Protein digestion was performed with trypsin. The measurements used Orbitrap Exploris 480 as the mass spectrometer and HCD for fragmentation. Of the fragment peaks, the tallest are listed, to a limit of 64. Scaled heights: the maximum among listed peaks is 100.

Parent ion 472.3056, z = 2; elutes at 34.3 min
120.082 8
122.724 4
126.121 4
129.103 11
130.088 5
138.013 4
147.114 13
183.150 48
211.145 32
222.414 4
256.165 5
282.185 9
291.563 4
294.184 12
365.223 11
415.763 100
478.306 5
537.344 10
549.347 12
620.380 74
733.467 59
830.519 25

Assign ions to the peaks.
y1 (147.114); y2 (294.184); y3 (365.223); y4 (478.306); y5 (549.347); y6 (620.380); y7 (733.467); y8 (830.519); y8++ (415.763); b2 (211.145); y1-H2O (129.103); y1-NH3 (130.088); a2 (183.150); internal PLA (282.185); internal PLAALA (537.344); imm F (120.082)

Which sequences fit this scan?
LPLAALAFK
Probability correct: 99%

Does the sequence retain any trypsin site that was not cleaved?
None were missed.

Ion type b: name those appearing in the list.
b2.

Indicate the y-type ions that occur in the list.
y1, y2, y3, y4, y5, y6, y7 and y8.

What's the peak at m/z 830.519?
The ion y8 accounts for m/z 830.519: the last 8 residues (PLAALAFK), charge 1+.